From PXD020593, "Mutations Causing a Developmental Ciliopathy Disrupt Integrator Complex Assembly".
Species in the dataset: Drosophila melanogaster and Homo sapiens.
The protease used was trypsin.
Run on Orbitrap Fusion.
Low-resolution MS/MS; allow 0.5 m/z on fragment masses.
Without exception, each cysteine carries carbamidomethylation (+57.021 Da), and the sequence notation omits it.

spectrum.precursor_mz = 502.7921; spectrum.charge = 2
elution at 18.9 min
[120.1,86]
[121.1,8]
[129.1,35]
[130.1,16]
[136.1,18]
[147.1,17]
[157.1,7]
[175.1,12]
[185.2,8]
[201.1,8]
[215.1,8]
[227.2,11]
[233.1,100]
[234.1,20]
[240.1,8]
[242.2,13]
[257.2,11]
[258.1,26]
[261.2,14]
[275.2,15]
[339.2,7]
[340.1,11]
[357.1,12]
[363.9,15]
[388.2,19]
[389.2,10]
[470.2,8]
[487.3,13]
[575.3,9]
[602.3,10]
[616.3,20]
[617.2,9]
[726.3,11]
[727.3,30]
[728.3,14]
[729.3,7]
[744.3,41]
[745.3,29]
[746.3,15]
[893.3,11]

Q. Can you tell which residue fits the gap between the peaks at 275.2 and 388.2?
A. The gap comes to 113.0. The residue that fits is leucine or isoleucine (L/I), residue mass 113.1.

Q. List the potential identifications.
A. {"FIQEVLQK": "confident"}

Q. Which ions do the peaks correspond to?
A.
* 233.1 = a2
* 744.3 = y6
* 129.1 = y1-H2O
* 727.3 = y6-NH3
* 258.1 = y2-NH3
* 616.3 = y5
* 388.2 = y3
* 147.1 = y1
* 275.2 = y2
* 728.3 = y6-NH3 isotope
* 261.2 = b2
* 487.3 = y4
* 257.2 = y2-H2O
* 726.3 = y6-H2O
* 389.2 = b3
* 470.2 = y4-NH3

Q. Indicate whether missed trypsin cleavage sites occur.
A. There are none.

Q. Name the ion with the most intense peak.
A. Peak at m/z 233.1, assigned a2: the first 2 residues (FI), charge 1+, minus CO.

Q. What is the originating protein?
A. Nuclear cap-binding protein subunit 1 (Cbp80, Q7K4N3, Drosophila melanogaster), residues 451 to 458.

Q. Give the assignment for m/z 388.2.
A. m/z 388.2 corresponds to y3, i.e. the last 3 residues (LQK), charge 1+.